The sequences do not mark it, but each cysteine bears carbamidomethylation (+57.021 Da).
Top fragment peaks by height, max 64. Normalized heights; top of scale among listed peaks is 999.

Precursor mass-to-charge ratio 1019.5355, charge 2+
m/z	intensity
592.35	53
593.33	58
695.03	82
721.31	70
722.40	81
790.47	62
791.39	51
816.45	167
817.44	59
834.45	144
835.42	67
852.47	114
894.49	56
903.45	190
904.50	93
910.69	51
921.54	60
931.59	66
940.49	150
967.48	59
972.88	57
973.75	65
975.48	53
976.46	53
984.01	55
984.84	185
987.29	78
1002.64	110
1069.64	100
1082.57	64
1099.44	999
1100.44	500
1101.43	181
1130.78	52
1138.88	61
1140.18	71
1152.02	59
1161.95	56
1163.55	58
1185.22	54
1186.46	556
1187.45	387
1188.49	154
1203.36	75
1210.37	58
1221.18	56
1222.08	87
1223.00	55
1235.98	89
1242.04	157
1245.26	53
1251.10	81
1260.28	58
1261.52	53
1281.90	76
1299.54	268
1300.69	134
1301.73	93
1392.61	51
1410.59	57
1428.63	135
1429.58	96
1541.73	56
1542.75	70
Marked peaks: b6-H2O at 592.35 | b6-NH3 at 593.33 | b7-H2O at 721.31 | b7-NH3 at 722.40 | y7 at 816.45 | y7+i at 817.44 | b8-H2O at 834.45 | b8 at 852.47 | b9-H2O at 921.54 | y17²⁺ at 940.49 | y9 at 1002.64 | y10-NH3 at 1082.57 | y10 at 1099.44 | y10+i at 1100.44 | y11 at 1186.46 | y11+i at 1187.45 | y12 at 1299.54 | y12+i at 1300.69 | y13-H2O at 1410.59 | y13 at 1428.63 | y13+i at 1429.58 | y14 at 1541.73
Call: TGPQLLELSPGEGFSIQEK[+8.0142]
Chance of being right: 90%
Not ruled out: none
Modifications: a heavy SILAC label on K19
Chemical formula: C84[13C]6H144N20[15N]2O31
Bonds covered: 8 of 18
From protein: Dystonin (DST, Q03001)
Residues: 6000-6018

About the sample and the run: The sample analysed here came from Homo sapiens. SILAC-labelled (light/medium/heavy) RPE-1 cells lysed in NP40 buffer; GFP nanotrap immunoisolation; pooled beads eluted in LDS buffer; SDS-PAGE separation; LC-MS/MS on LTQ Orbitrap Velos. The sample: strain: RPE-1; material: cell lysate; extract: GFP nanotrap immunoprecipitation; silac channels: GFP (light), GFP-SNX3 (medium), GFP-SNX12 (heavy). Digestion protease: trypsin. The instrument was LTQ Orbitrap Velos, and the fragmentation method was CID. Fragments were measured at unit resolution, so match them within 0.5 m/z.